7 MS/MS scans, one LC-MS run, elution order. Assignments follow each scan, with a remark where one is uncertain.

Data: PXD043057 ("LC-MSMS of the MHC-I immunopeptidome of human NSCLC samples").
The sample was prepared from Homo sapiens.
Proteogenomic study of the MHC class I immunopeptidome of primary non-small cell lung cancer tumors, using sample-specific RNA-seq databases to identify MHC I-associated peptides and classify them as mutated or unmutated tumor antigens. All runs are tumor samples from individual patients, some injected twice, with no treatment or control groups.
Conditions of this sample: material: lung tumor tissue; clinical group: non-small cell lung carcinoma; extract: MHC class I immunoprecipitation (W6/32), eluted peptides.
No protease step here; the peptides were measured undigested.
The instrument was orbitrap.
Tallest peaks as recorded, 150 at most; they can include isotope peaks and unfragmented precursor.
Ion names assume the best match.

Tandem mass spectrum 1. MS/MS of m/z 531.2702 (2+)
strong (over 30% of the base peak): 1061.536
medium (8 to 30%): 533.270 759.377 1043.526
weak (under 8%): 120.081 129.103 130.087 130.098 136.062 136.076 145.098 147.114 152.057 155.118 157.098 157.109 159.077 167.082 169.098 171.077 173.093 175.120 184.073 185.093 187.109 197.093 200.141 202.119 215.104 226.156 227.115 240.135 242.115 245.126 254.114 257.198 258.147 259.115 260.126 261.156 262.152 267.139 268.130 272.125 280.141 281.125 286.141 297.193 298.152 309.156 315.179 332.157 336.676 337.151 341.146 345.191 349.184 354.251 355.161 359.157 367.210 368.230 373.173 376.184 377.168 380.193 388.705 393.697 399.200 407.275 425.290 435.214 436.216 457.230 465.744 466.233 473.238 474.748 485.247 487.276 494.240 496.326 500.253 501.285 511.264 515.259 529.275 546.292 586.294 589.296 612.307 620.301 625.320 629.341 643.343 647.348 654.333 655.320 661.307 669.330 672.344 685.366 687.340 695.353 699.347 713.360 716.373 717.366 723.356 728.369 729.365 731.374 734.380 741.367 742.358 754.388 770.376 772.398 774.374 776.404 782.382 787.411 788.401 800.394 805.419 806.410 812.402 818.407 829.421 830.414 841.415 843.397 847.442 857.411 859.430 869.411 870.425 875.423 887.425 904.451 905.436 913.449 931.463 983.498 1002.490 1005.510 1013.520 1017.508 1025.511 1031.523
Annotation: none made
Putative peptide: unassigned

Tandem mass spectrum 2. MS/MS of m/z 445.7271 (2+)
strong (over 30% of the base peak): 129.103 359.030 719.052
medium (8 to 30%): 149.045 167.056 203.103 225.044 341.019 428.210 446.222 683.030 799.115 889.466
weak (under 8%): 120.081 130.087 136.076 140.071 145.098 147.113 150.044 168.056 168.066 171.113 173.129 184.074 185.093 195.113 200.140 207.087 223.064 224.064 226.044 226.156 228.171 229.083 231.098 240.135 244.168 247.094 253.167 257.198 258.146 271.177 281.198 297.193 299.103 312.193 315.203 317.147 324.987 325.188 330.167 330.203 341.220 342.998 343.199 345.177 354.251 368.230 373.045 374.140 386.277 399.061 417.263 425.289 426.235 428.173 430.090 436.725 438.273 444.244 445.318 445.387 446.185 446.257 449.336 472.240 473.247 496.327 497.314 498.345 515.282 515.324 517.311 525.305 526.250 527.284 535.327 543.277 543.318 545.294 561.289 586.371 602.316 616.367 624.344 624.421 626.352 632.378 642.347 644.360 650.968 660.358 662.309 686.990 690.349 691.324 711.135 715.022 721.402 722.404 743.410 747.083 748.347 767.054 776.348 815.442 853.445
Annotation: none made
Putative peptide: no confident match

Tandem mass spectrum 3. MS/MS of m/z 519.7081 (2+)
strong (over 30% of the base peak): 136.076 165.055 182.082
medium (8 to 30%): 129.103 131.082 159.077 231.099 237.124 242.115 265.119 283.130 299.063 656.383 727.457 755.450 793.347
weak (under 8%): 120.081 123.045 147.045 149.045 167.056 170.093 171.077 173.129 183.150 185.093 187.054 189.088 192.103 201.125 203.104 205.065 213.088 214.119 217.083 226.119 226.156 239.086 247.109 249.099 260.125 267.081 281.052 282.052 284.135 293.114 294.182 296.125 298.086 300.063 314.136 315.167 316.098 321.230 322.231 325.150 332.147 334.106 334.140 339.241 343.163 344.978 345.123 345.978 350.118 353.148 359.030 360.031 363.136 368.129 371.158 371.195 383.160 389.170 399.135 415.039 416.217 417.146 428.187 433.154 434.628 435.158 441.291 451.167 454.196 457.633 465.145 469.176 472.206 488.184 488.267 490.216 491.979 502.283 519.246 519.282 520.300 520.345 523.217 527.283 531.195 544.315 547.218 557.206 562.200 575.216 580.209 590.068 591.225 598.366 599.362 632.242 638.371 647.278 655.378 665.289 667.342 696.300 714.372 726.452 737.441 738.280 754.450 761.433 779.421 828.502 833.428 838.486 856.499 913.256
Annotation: 182.08 = y1 +Y, 283.13 = y2 +T, 159.08 = b2 +SA, 260.13 = b3 +T, 389.17 = b4 +E, 490.22 = b5 +T, 265.12 = y2-H2O, 428.19 = y3-H2O, 531.20 = y4-H2O, 632.24 = y5-H2O, 242.12 = b3-H2O, 371.16 = b4-H2O, 472.21 = b5-H2O, 575.22 = b6-H2O, 738.28 = b7-H2O, 131.08 = a2, 187.05 = int. TC-H2O, 203.10 = int. TE-CO, 205.07 = int. TC, 213.09 = int. TE-H2O, 231.10 = int. TE, 239.09 = int. CY-CO, 267.08 = int. CY, 314.14 = int. TET-H2O, 316.10 = int. ETC-H2O, 332.15 = int. TET, 334.11 = int. ETC, 350.12 = int. TCY-H2O, 368.13 = int. TCY, 435.16 = int. TETC, 469.18 = int. TCYT, 136.08 = Imm-Y, 284.14 = y2 iso1
Putative peptide: SATETCYTY
ID confidence: fairly high, 95%
Matched intensity: 50%

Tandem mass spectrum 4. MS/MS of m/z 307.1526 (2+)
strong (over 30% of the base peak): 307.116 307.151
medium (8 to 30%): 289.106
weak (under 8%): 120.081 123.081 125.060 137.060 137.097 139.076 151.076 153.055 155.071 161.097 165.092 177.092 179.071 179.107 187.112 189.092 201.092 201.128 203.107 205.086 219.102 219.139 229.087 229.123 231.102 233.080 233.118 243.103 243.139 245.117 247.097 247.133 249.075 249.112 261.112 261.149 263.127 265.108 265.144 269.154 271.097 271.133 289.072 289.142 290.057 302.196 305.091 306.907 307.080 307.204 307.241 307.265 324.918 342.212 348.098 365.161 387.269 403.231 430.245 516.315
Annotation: none made
Putative peptide: no peptide assigned

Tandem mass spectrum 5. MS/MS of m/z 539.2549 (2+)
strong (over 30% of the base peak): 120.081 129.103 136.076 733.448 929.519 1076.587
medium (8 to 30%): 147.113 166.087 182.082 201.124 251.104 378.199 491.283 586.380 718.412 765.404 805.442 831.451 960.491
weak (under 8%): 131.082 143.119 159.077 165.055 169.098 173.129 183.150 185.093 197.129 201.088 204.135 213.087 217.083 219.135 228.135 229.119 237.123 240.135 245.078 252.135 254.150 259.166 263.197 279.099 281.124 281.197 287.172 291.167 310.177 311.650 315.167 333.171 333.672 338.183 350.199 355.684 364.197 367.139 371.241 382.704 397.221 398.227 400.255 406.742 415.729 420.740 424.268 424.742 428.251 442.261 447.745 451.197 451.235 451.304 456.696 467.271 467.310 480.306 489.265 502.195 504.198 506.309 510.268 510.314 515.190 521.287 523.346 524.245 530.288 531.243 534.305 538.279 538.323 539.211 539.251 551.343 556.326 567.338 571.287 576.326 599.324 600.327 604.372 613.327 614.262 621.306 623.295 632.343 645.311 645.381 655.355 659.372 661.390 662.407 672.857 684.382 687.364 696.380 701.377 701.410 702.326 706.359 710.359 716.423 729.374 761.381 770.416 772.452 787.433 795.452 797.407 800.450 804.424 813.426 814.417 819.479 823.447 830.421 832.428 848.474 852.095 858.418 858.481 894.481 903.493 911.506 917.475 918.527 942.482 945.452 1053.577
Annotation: none made
Putative peptide: unidentified
Part of the spectrum fits: VEDARRIAF [z=2] - 166.09 = y1, 229.12 = b2, 237.12 = y2, 506.31 = y4, 571.29 = b5, 662.41 = y5, 733.45 = y6, 848.47 = y7, 911.51 = b8

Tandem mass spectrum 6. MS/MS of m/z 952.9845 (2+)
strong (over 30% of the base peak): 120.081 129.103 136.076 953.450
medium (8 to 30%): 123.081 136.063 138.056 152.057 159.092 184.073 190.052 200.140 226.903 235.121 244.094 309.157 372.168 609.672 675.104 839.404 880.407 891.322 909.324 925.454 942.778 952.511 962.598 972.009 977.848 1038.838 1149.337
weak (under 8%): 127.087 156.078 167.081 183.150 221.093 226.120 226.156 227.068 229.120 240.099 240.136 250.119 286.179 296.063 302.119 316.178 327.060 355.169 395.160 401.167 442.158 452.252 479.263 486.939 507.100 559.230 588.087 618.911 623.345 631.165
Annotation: none made
Putative peptide: unassigned

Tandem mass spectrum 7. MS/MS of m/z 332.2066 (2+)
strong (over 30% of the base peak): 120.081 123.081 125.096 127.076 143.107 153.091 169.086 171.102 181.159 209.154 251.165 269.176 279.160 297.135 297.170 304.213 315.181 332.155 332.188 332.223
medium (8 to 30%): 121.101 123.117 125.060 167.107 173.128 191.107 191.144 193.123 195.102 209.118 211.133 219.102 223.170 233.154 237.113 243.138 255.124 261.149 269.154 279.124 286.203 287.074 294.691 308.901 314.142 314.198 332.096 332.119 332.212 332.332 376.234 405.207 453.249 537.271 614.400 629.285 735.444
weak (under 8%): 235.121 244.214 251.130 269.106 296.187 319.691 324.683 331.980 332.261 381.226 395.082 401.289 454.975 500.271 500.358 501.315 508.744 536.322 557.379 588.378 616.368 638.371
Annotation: none made
Putative peptide: not identified